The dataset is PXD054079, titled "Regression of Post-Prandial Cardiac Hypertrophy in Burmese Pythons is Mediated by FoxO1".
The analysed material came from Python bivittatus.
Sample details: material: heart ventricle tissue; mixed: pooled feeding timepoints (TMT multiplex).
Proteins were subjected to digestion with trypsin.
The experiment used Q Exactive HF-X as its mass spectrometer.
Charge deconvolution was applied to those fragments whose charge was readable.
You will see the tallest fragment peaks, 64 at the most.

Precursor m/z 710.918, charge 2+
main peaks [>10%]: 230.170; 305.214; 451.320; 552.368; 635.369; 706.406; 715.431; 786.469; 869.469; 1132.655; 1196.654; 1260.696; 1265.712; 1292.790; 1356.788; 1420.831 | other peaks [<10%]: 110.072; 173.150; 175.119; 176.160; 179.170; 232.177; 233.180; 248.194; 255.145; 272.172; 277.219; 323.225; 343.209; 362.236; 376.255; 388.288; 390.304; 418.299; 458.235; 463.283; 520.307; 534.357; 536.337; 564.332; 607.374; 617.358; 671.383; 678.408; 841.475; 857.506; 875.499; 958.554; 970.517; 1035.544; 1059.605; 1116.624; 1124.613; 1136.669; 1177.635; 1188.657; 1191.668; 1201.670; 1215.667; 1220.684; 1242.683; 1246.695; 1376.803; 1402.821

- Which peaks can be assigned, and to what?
  451.320 is y1; 552.368 is y2; 715.431 is y3; 786.469 is y4; 857.506 is y5; 958.554 is y6; 1059.605 is y7; 362.236 is b1; 463.283 is b2; 564.332 is b3; 635.369 is b4; 706.406 is b5; 869.469 is b6; 970.517 is b7; 534.357 is y2-H2O; 617.358 is b4-H2O; 536.337 is a3; 607.374 is a4; 678.408 is a5; 841.475 is a6; 1420.831 is precursor; 305.214 is whole tag

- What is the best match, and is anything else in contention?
    (+304.21)-GTTAAYTK(+304.21), firm

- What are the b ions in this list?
  b1, b2, b3, b4, b5, b6 and b7.

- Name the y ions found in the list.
  y1, y2, y3, y4, y5, y6 and y7.

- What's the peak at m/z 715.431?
  The signal at m/z 715.431 corresponds to y3, namely the last 3 residues (YTK), charge 1+.